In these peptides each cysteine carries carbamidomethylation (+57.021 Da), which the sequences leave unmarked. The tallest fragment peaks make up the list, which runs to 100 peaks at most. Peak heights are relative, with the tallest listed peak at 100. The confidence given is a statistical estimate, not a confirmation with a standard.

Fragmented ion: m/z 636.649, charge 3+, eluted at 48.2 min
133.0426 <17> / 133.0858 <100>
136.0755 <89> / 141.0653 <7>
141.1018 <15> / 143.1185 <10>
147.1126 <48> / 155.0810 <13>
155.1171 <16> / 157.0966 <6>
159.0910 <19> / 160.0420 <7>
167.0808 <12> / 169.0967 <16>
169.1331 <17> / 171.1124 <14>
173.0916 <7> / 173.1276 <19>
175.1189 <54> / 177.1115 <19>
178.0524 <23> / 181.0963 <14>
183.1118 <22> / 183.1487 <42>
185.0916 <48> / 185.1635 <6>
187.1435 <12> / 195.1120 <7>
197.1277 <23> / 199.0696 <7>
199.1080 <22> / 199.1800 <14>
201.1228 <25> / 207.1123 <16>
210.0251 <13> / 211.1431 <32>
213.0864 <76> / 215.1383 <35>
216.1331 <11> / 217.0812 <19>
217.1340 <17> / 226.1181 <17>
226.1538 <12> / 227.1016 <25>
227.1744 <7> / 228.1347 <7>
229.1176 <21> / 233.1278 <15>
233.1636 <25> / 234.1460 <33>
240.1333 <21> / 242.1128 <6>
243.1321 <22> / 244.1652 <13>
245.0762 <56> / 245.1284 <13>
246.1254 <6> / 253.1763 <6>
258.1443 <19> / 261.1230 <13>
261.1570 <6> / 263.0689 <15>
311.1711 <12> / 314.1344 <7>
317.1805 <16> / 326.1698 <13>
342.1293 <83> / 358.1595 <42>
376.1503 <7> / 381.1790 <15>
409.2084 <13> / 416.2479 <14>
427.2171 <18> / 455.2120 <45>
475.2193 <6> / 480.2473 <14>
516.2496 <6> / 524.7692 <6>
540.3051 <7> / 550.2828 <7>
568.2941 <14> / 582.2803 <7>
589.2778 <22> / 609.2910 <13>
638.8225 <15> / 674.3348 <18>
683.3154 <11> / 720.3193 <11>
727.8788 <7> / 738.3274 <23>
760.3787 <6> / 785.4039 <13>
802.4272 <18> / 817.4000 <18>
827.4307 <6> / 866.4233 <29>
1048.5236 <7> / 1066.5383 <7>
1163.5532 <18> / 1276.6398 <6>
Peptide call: IPDEIIDM(+15.99)VKEEVM(+15.99)SK
Estimated probability: 99%
Close rivals: none close
Mods: oxidation on M8 and oxidation on M14 | Monoisotopic mass: 1906.9268 Da | Intensity explained: 24% | Bond coverage: 11 of 15 | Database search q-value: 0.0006 | Precursor neutral mass: 1906.925 Da | Residues whose order the peaks leave open: I1-P2, I6-V9
Annotation: 147.1126 -> y1 | 234.1460 -> y2 | 381.1790 -> y3 | 480.2473 -> y4 | 609.2910 -> y5 | 738.3274 -> y6 | 866.4233 -> y7 | 211.1431 -> b2 | 326.1698 -> b3 | 455.2120 -> b4 | 568.2941 -> b5 | 216.1331 -> y2-18 | 317.1805 -> y3-64 | 416.2479 -> y4-64 | 674.3348 -> y6-64 | 720.3193 -> y6-18 | 802.4272 -> y7-64 | 1048.5236 -> y9-64 | 1163.5532 -> y10-64 | 1276.6398 -> y11-64 | 550.2828 -> b5-18 | 183.1487 -> a2 | 427.2171 -> a4 | 540.3051 -> a5

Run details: The sample under study is from Xenopus laevis. Conditions of this sample: material: oocyte lysate, cross-linked, size-exclusion void-volume fractions; time: stage II oocyte. For digestion, trypsin was used. Spectrometer: Q Exactive.